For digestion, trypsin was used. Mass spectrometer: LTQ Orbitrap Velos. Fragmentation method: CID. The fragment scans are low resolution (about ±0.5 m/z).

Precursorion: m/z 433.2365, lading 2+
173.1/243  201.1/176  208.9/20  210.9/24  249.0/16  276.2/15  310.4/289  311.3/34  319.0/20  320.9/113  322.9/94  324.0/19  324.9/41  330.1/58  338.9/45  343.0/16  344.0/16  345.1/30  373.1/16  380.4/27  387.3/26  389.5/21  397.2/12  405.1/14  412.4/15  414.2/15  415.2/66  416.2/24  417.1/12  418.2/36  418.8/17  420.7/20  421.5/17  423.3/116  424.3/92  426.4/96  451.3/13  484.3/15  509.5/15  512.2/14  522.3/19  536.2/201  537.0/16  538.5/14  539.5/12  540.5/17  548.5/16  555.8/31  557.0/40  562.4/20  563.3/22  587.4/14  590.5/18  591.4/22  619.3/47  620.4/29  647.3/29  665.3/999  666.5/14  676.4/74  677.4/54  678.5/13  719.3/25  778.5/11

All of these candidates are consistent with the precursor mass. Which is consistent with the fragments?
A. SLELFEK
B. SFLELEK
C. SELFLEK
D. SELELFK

A. The number of matched b and y ions is 10 for A, 5 for B, 8 for C and 6 for D.

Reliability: 0.99
Peak assignments: 173.1 a2, 201.1 b2, 330.1 b3, 415.2 a4, 423.3 y3, 536.2 y4, 647.3 y5-H2O, 665.3 y5, 666.5 y5 13C, 719.3 b6